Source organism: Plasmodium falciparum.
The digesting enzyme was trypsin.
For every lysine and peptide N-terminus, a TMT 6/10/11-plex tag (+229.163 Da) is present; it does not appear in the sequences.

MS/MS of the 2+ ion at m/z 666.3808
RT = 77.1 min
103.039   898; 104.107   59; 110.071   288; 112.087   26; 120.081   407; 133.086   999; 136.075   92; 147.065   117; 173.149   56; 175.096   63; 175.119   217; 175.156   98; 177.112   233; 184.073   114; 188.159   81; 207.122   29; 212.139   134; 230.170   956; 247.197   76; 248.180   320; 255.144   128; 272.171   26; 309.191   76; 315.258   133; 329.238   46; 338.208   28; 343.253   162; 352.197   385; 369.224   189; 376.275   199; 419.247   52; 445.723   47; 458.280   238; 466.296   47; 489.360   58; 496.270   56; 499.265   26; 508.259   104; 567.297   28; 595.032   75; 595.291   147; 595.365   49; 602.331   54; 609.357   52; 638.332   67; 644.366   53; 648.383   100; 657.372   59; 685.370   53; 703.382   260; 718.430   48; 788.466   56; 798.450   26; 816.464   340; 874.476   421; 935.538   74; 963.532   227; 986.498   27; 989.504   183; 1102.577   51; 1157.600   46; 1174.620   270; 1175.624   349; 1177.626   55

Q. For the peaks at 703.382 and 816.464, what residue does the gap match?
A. They sit 113.082 apart, and that matches leucine or isoleucine (L/I) (residue mass 113.084).

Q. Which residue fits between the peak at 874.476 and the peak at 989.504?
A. The spacing comes out at 115.028. That corresponds to aspartate (D), residue mass 115.027.

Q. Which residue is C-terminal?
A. R, arginine.

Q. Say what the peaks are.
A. 112.087 (immonium R-NH3), 120.081 (immonium F), 175.119 (y1), 230.170 (tag ion), 255.144 (y2-NH3), 272.171 (y2), 315.258 (a1), 343.253 (b1), 352.197 (y3-NH3), 369.224 (y3), 458.280 (b2), 499.265 (y4-NH3), 602.331 (b4), 657.372 (p-H2O++), 685.370 (b5-H2O), 703.382 (b5), 788.466 (a6), 798.450 (b6-H2O), 816.464 (b6), 874.476 (y8), 935.538 (a7), 963.532 (b7), 989.504 (y9)

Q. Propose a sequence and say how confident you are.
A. IDGSTIFPPR (confidence 0.99)